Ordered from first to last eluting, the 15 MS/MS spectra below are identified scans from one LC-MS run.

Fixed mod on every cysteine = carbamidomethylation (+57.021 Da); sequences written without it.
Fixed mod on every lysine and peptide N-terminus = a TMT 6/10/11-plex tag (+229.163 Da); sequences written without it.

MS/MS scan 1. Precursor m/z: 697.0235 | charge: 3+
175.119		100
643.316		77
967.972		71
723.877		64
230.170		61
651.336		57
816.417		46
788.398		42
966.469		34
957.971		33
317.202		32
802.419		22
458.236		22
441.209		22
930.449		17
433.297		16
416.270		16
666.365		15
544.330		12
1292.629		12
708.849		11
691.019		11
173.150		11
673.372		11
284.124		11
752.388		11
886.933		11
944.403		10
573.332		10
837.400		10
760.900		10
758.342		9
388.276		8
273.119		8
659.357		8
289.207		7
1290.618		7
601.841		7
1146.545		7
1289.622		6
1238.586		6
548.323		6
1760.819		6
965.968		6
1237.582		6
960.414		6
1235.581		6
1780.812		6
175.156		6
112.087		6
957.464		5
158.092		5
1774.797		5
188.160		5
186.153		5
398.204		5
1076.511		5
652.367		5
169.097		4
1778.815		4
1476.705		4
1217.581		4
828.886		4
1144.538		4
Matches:
1. SVQEDKGEDGQPADR, 0.99
Matched intensity: 70%
Source protein: WD repeat domain 4 (Wdr4, D4A0Q3)
Protein's organism: Rattus norvegicus
Fragment assignments:
y1 175.119
y6 643.316
b9++ 723.877
cleaved tag 230.170
y10++ 651.336
b11++ 816.417
b5 788.398
b14++ 957.971
b1 317.202
y4 458.236
y4-NH3 441.209
b2 416.270
b8++ 666.365
b3 544.330
y11++ 708.849
precursor-H2O+++ 691.019
b4 673.372
internal PAD 284.124
b10++ 752.388
y14++ 886.933
y9 944.403
b6++ 573.332
y13++ 837.400
y7 758.342
a2 388.276
y2-NH3 273.119
internal EDKG 659.357
a1 289.207
b7++ 601.841
imm R-NH3 112.087
y1-NH3 158.092
internal PA 169.097
y13-NH3++ 828.886

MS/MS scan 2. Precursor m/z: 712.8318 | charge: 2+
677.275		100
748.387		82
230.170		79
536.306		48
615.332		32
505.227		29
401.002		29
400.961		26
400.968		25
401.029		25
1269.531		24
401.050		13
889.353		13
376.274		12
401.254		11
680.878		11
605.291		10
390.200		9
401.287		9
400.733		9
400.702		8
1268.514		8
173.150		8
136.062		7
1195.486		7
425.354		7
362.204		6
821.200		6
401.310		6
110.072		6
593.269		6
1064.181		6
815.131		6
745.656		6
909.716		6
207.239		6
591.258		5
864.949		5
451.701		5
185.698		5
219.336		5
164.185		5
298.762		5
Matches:
1. CDGDPDCK, 0.95
Matched intensity: 51%
Source protein: Very low-density lipoprotein receptor (Vldlr, P98166)
Protein's organism: Rattus norvegicus
Fragment assignments:
b4 677.275
y4 748.387
cleaved tag 230.170
y2 536.306
b2 505.227
b6 889.353
y1 376.274
b1 390.200
a1 362.204

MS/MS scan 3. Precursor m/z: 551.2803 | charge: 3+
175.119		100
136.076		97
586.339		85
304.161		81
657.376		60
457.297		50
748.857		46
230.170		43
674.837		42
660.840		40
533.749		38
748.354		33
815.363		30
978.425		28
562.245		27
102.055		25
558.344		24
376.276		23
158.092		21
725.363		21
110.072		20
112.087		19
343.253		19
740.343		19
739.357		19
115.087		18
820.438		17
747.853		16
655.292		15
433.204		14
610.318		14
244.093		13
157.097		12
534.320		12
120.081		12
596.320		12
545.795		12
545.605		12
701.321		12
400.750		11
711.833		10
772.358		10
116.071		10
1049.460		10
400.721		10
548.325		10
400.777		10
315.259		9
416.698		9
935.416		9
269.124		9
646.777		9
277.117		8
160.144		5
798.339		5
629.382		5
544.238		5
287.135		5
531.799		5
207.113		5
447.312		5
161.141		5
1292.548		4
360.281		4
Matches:
1. LNEAYNREEER, 0.99
Matched intensity: 70%
Source protein: Receptor-interacting serine/threonine-protein kinase 1 (Ripk1, A6J7H3)
Protein's organism: Rattus norvegicus
Fragment assignments:
y1 175.119
imm Y 136.076
b3 586.339
y2 304.161
b4 657.376
b2 457.297
cleaved tag 230.170
b9++ 674.837
y8++ 533.749
y6-NH3 815.363
y7-NH3 978.425
y4 562.245
imm E 102.055
a3 558.344
y1-NH3 158.092
imm R-NH3 112.087
b1 343.253
b10++ 739.357
b5 820.438
y10++ 655.292
y3 433.204
b8++ 610.318
internal NE 244.093
b7++ 545.795
precursor-NH3+++ 545.605
y5-NH3 701.321
y8-NH3 1049.460
a1 315.259
y6++ 416.698
y10-NH3++ 646.777
a4 629.382
y4-H2O 544.238
y2-NH3 287.135
y10-NH3 1292.548

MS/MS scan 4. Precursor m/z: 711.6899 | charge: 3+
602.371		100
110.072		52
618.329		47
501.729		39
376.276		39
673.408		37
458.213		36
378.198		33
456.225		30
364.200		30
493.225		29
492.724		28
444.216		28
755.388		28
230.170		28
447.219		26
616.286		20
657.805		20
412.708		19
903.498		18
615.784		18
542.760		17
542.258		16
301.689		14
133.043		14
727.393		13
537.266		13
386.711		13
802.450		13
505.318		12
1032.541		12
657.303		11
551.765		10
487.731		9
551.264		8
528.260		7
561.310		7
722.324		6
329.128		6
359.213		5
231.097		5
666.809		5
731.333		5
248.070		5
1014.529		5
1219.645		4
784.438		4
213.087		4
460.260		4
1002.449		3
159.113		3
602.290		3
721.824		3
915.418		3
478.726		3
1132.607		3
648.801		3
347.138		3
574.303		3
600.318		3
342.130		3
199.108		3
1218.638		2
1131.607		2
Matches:
1. ETTGHCSVETEAPEK, 0.99
Matched intensity: 76%
Source protein: A-kinase anchor protein 13 (Akap13, F1M3G7)
Protein's organism: Rattus norvegicus
Fragment assignments:
y3 602.371
imm H 110.072
b4 618.329
b7++ 501.729
y1 376.276
y4 673.408
b6++ 458.213
b5++ 378.198
b7-H2O++ 13C 493.225
b7-H2O++ 492.724
b5 755.388
cleaved tag 230.170
b9++ 13C 616.286
y6 903.498
b9++ 615.784
b8-H2O++ 13C 542.760
b8-H2O++ 542.258
y3++ 301.689
imm C(cam) 133.043
a5 727.393
y5 802.450
y2 505.318
y7 1032.541
b10-H2O++ 657.303
b8++ 13C 551.765
b8++ 551.264
b3 561.310
internal CSV-H2O 329.128
b1 359.213
internal ET 231.097
internal CS 248.070
y7-H2O 1014.529
y5-H2O 784.438
internal ET-H2O 213.087
b2 460.260
b7 1002.449
b11-H2O++ 721.824
b6 915.418
y8 13C 1132.607
internal CSV 347.138
b4-H2O 600.318
y9 1218.638
y8 1131.607

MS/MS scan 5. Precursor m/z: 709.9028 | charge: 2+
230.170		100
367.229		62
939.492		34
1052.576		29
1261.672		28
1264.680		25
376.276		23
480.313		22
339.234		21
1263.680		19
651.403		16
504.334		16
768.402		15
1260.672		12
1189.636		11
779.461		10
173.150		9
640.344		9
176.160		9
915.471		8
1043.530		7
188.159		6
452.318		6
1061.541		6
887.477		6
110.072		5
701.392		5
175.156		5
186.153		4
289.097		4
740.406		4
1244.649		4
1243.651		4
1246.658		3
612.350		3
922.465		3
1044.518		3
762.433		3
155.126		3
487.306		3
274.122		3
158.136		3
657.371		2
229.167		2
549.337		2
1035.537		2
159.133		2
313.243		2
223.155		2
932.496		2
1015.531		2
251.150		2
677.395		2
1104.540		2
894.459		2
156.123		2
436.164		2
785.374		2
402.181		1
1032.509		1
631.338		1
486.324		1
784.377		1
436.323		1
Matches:
1. HICQFQK, 0.99
Matched intensity: 70%
Source protein: Dipeptidyl peptidase 4 (Dpp4, P14740)
Protein's organism: Rattus norvegicus
Fragment assignments:
cleaved tag 230.170
b1 367.229
y5 939.492
y6 1052.576
y1 376.276
b2 480.313
a1 339.234
y3 651.403
y2 504.334
b4 768.402
y4 779.461
b3 640.344
b5 915.471
b6 1043.530
a2 452.318
a5 887.477
imm H 110.072
precursor-NH3++ 701.392
internal CQ 289.097
a4 740.406
a3 612.350
y5-NH3 922.465
y4-NH3 762.433
y2-NH3 487.306
internal IC 274.122
a6 1015.531
internal CQF 436.164
internal ICQ 402.181
y2-H2O 486.324

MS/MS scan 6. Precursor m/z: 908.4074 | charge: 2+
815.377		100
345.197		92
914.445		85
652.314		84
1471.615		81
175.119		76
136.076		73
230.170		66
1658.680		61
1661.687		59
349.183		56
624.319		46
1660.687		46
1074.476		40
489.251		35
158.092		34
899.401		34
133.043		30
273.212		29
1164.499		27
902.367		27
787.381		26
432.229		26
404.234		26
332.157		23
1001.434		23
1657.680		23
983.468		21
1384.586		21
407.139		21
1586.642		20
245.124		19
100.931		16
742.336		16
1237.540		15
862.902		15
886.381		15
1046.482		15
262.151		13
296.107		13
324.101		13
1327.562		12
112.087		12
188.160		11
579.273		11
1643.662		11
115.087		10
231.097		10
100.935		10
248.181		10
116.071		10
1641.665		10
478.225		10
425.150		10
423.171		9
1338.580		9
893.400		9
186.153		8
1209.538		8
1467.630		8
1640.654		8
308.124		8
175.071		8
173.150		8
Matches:
1. DSGYYVCYTESSR, 0.99
Matched intensity: 77%
Source protein: T-cell surface glycoprotein CD3 epsilon chain (Cd3e, A0A8I6AAG4)
Protein's organism: Rattus norvegicus
Fragment assignments:
b5 815.377
b1 345.197
b6 914.445
b4 652.314
y12 1471.615
y1 175.119
imm Y 136.076
cleaved tag 230.170
y3 349.183
a4 624.319
b7 1074.476
b3 489.251
y1-NH3 158.092
precursor-H2O++ 899.401
imm C(cam) 133.043
y9 1164.499
y7 902.367
a5 787.381
b2 432.229
a2 404.234
y3-NH3 332.157
y8 1001.434
y11 1384.586
internal CYT-H2O 407.139
y2-NH3 245.124
y6 742.336
b8 1237.540
a7 1046.482
y2 262.151
internal CY-CO 296.107
internal CY 324.101
y10 1327.562
imm R-NH3 112.087
y5 579.273
internal TE 231.097
y4 478.225
internal CYT 425.150
internal YVC 423.171
b9 1338.580
a8 1209.538
b10 1467.630
internal SGY 308.124
internal SS 175.071

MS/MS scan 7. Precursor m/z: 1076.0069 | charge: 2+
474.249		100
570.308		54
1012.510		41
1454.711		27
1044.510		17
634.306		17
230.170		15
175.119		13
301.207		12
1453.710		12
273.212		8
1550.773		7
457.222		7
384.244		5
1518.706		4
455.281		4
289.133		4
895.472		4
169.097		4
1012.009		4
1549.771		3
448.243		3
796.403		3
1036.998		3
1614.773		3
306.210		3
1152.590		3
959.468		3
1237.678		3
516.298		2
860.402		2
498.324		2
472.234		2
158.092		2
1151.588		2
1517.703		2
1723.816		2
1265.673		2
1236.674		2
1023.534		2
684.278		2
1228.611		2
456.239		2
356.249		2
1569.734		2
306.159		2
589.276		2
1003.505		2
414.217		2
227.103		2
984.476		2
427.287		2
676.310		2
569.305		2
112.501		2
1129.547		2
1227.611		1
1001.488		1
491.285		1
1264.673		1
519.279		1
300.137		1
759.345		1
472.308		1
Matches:
1. AM(+15.99)ADPEVQQIM(+15.99)SDPAMR, 0.99
Matched intensity: 68%
Source protein: Stress-induced-phosphoprotein 1 (Stip1, O35814)
Protein's organism: Rattus norvegicus
Fragment assignments:
y4 474.249
b4-CH4SO 570.308
b4 634.306
cleaved tag 230.170
y1 175.119
b1 301.207
y13-CH4SO 1453.710
a1 273.212
y4-NH3 457.222
b2-CH4SO 384.244
b3-CH4SO 455.281
y2-NH3 289.133
b7-CH4SO 895.472
internal PA 169.097
b2 448.243
b6-CH4SO 796.403
b9-CH4SO 13C 1152.590
b7 959.468
b6 860.402
y1-NH3 158.092
b9-CH4SO 1151.588
y13 1517.703
b10-CH4SO 13C 1265.673
b8-CH4SO 1023.534
y11-CH4SO 13C 1228.611
y4-H2O 456.239
y2 306.159
y5 589.276
internal PE 227.103
y6 676.310
y11-CH4SO 1227.611
a3 491.285
b10-CH4SO 1264.673
b3 519.279
internal PAM 300.137
y7-CH4SO 759.345

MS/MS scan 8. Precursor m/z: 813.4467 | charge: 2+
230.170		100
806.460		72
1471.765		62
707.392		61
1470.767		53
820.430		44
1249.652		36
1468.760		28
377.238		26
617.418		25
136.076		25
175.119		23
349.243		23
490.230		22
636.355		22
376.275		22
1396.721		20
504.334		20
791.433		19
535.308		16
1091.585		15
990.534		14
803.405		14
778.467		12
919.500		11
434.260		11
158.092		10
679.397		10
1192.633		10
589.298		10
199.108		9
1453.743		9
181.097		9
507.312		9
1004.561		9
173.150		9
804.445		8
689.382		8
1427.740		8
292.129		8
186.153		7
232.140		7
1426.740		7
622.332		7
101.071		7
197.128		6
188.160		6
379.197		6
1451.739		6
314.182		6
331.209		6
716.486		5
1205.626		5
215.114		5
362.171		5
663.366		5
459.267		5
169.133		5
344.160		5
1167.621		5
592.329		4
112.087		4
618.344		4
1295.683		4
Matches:
1. FGTTAVPTYQVGR, 0.99
Matched intensity: 69%
Source protein: Pseudouridylate synthase 7 homolog (Pus7, A0A8I5ZQ13)
Protein's organism: Rattus norvegicus
Fragment assignments:
cleaved tag 230.170
b6 806.460
b5 707.392
y7 820.430
y12 1249.652
b1 377.238
imm Y 136.076
y1 175.119
a1 349.243
internal PTYQ 490.230
b4 636.355
b3 535.308
y10 1091.585
y9 990.534
y7-NH3 803.405
a6 778.467
y8 919.500
b2 434.260
y1-NH3 158.092
a5 679.397
y11 1192.633
internal PTYQV 589.298
internal PT 199.108
internal PT-H2O 181.097
a3 507.312
b8 1004.561
precursor-H2O++ 804.445
b5-H2O 689.382
internal YQ 292.129
y2 232.140
y5 622.332
imm Q 101.071
internal VP 197.128
y3-NH3 314.182
y3 331.209
y2-NH3 215.114
internal PTY 362.171
y4 459.267
internal VP-CO 169.133
internal PTY-H2O 344.160
b9 1167.621
imm R-NH3 112.087
b4-H2O 618.344
b10 1295.683

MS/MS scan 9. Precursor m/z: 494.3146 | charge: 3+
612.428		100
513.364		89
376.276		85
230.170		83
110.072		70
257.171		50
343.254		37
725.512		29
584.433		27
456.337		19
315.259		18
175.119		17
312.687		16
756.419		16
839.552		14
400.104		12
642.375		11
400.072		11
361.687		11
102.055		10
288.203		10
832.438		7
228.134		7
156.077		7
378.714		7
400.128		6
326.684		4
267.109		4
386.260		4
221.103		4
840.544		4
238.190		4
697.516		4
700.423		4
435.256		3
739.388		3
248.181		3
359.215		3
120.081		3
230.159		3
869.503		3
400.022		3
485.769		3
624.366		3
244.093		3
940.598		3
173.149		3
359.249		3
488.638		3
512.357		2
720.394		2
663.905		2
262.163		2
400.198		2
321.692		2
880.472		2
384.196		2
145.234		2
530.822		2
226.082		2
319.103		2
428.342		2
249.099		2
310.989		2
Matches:
1. IIGVINEHK, 0.99
Matched intensity: 82%
Source protein: ATP-dependent RNA helicase DHX29 (Dhx29, D3ZHW0)
Protein's organism: Rattus norvegicus
Fragment assignments:
b4 612.428
b3 513.364
y1 376.276
cleaved tag 230.170
imm H 110.072
y2++ 257.171
b1 343.254
b5 725.512
a4 584.433
b2 456.337
a1 315.259
y3-H2O++ 312.687
y4 756.419
b6 839.552
y3 642.375
imm E 102.055
internal IN 228.134
y4++ 378.714
internal EH 267.109
a5 697.516
y5++ 435.256
y4-NH3 739.388
y5 869.503
y3-H2O 624.366
internal NE 244.093
y1-NH3 359.249
precursor-NH3+++ 488.638
y3++ 321.692
internal NE-H2O 226.082
a2 428.342
internal EH-H2O 249.099

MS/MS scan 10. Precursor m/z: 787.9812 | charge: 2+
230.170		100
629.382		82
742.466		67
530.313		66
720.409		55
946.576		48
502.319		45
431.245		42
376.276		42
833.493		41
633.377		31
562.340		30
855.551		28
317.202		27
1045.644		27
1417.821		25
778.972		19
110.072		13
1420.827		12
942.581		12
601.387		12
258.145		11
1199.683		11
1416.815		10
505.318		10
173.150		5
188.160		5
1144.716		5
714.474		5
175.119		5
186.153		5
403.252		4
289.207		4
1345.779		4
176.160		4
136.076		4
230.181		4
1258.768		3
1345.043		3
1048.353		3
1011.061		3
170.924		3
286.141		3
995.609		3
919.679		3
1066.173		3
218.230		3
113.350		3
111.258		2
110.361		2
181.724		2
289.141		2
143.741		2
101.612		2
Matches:
1. SNVVLLSAGEK, 0.99
Matched intensity: 85%
Source protein: Membrane spanning 4-domains A1 (Ms4a1, D4A4Y3)
Protein's organism: Rattus norvegicus
Fragment assignments:
cleaved tag 230.170
b4 629.382
b5 742.466
b3 530.313
y5 720.409
y7 946.576
a3 502.319
b2 431.245
y1 376.276
y6 833.493
y4 633.377
y3 562.340
b6 855.551
b1 317.202
y8 1045.644
precursor-H2O++ 778.972
b7 942.581
a4 601.387
b10 1199.683
y2 505.318
y9 1144.716
a5 714.474
a2 403.252
a1 289.207
y10 1258.768
b8-H2O 995.609

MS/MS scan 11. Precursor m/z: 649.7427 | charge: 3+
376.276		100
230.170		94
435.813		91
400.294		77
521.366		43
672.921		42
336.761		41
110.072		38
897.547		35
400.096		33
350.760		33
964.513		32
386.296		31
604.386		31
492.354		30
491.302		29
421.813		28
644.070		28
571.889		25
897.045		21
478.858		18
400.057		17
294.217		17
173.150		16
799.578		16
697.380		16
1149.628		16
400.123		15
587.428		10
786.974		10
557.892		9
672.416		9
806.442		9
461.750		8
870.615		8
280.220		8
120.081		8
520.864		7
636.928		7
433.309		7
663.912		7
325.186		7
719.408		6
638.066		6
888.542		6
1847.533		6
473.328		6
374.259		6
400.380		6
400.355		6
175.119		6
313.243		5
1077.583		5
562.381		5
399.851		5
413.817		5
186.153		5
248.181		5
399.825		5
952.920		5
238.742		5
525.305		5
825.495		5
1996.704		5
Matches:
1. KIVAIGTSDLDK, 0.99
Matched intensity: 51%
Source protein: Glutamate--cysteine ligase regulatory subunit (Gclm, P48508)
Protein's organism: Rattus norvegicus
Fragment assignments:
y1 376.276
cleaved tag 230.170
b4++ 435.813
b3++ 400.294
b2++ 350.760
y7 964.513
y3 604.386
b5++ 492.354
y2 491.302
precursor-NH3+++ 644.070
b1++ 294.217
b3 799.578
b1 587.428
b9++ 672.416
y5 806.442
b4 870.615
b6++ 520.864
y4 719.408
b7-H2O++ 562.381

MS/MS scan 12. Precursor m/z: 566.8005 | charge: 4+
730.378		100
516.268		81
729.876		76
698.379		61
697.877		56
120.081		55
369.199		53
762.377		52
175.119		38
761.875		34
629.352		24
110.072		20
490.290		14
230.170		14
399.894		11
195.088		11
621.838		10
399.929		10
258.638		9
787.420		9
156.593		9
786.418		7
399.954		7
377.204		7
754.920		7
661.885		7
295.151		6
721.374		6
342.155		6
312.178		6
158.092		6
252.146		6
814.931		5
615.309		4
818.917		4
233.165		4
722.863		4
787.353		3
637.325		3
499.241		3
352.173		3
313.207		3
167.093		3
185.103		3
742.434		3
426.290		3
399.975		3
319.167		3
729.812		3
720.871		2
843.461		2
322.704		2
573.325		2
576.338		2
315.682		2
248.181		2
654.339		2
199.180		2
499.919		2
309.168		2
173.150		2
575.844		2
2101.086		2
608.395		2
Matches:
1. M(+15.99)LM(+15.99)VGDRLETDILFGHR, 0.99
Matched intensity: 52%
Source protein: Chronophin (Pdxp, Q8VD52)
Protein's organism: Rattus norvegicus
Fragment assignments:
y4 516.268
imm F 120.081
y3 369.199
b11++ 13C 762.377
y1 175.119
b11++ 761.875
y5 629.352
imm H 110.072
b2 490.290
cleaved tag 230.170
internal GH 195.088
y4++ 258.638
y2++ 156.593
b1 377.204
y2-NH3 295.151
internal FGH 342.155
y2 312.178
y1-NH3 158.092
b3 637.325
y4-NH3 499.241
y3-NH3 352.173
internal GH-CO 167.093
y3++ 185.103
y6 742.434
b2-CH4SO 426.290
b3-CH4SO 573.325

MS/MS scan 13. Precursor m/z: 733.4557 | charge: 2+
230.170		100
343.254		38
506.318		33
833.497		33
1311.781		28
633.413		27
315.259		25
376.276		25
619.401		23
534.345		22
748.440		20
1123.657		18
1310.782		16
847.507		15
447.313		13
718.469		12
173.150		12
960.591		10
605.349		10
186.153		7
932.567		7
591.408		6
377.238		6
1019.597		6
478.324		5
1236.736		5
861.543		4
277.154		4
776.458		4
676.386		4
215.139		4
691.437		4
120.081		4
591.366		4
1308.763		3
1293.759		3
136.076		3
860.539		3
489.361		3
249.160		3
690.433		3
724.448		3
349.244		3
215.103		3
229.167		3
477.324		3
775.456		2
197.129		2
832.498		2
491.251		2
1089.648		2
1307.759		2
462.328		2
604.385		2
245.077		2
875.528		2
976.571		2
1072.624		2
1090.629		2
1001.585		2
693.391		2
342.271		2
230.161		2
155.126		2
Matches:
1. IYLVDVSAK, 0.99
Matched intensity: 74%
Fragment assignments:
cleaved tag 230.170
b1 343.254
b2 506.318
b5 833.497
y4 633.413
a1 315.259
y1 376.276
b3 619.401
y3 534.345
y5 748.440
y8 1123.657
y6 847.507
y2 447.313
b4 718.469
y7 960.591
b6 932.567
a3 591.408
b7 1019.597
a2 478.324
internal YL 277.154
imm Y 136.076
internal YL-CO 249.160
precursor-H2O++ 724.448
internal VD 215.103
internal YLVD 491.251
b8-H2O 1072.624
b8 1090.629
b7-H2O 1001.585

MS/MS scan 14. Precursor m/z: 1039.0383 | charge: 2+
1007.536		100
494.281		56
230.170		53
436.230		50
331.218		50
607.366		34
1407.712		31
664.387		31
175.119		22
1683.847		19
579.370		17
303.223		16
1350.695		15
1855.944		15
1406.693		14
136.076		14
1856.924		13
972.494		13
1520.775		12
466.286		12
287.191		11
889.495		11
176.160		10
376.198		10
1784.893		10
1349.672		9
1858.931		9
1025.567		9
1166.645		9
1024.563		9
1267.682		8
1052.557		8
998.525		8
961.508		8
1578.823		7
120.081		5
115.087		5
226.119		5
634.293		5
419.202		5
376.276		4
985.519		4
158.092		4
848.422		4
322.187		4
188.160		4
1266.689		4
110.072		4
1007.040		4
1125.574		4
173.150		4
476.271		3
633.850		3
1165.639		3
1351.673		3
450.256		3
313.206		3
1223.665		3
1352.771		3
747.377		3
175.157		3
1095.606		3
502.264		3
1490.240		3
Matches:
1. TYLGPQYLTLM(+15.99)DNFR, 0.99
Matched intensity: 54%
Source protein: Inhibitor of carbonic anhydrase (Inhca, A0ABK0LXQ3)
Protein's organism: Rattus norvegicus
Fragment assignments:
b2 494.281
cleaved tag 230.170
y3 436.230
b1 331.218
b3 607.366
b4 664.387
y1 175.119
a3 579.370
a1 303.223
imm Y 136.076
a2 466.286
b6 889.495
a7 13C 1025.567
a7 1024.563
b7 1052.557
y8-CH4SO 961.508
imm F 120.081
internal PQ 226.119
y5-CH4SO 634.293
y3-NH3 419.202
y1-NH3 158.092
y7-CH4SO 848.422
y2 322.187
b9 1266.689
precursor-CH4SO++ 1007.040
b2-H2O 476.271
b8 1165.639
y6-CH4SO 747.377
internal PQYL 502.264

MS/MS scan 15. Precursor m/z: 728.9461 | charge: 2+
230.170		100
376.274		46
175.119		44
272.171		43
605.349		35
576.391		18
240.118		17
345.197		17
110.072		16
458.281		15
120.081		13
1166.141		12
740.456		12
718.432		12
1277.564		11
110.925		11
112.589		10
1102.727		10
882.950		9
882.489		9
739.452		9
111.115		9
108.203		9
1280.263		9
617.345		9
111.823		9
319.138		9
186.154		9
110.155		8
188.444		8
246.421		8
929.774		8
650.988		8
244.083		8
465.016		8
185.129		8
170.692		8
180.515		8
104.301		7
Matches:
1. DLFIYTVK, 0.99
Matched intensity: 43%
Source protein: Adenylate cyclase type 7 (Adcy7, F1LQT1)
Protein's organism: Rattus norvegicus
Fragment assignments:
cleaved tag 230.170
y1 376.274
b3 605.349
y3 576.391
b1 345.197
b2 458.281
imm F 120.081
b4 718.432
y4 739.452

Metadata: Organism: Rattus norvegicus. Thermal proteome profiling is applied to tissues from animals dosed with the histone deacetylase inhibitor panobinostat, and to whole blood, to map proteome-wide thermal stability and organ-specific target and off-target engagement. Samples heated across a temperature range are multiplexed with TMT10 labels, so each run holds several temperature points. The protease here was trypsin. The peptide ions were fragmented by HCD; the mass spectrometer was Q Exactive.